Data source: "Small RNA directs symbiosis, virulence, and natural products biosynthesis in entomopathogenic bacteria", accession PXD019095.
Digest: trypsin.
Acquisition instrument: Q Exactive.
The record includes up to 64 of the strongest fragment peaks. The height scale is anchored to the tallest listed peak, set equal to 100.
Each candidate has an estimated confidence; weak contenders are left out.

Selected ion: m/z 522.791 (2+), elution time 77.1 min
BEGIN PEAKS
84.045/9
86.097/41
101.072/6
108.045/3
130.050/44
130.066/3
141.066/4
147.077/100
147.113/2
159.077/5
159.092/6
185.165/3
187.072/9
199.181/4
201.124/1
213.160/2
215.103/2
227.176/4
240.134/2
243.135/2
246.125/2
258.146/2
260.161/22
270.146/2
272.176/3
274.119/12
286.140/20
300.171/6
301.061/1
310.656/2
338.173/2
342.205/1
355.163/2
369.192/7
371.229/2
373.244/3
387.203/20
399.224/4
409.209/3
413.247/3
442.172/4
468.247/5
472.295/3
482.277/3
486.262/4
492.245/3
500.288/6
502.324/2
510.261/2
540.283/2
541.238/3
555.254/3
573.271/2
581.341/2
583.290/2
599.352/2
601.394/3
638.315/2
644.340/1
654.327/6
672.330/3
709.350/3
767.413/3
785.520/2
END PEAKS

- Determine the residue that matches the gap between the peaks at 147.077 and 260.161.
  The spacing of 113.084 matches leucine or isoleucine (L/I), whose residue mass is 113.084.

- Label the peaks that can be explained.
  y1 at 147.077; y2 at 260.161; y3 at 373.244; b2 at 187.072; b3 at 286.140; b4 at 399.224; b6 at 672.330; y1-NH3 at 130.050; y2-NH3 at 243.135; b5-H2O at 468.247; b6-H2O at 654.327; b7-H2O at 767.413; a2 at 159.077; a3 at 258.146; a4 at 371.229; a6 at 644.340; int VL-CO at 185.165; int LI-CO at 199.181; int LS at 201.124; int VL at 213.160; int DV at 215.103; int LI at 227.176; int SW-CO at 246.125; int WL-CO at 272.176; int SW at 274.119; int WL at 300.171; int LSW-H2O at 369.192; int LSW at 387.203; int LSWL at 500.288; immonium Q-NH3 at 84.045; immonium L/I at 86.097; immonium Q at 101.072; immonium W at 159.092

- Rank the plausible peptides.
  ADVLSWLIQ
Confidence in the match: very high

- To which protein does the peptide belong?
  YggT family protein (GPY51_13955, A0A6L9JL06), residues 174 to 182.

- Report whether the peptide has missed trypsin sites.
  None present.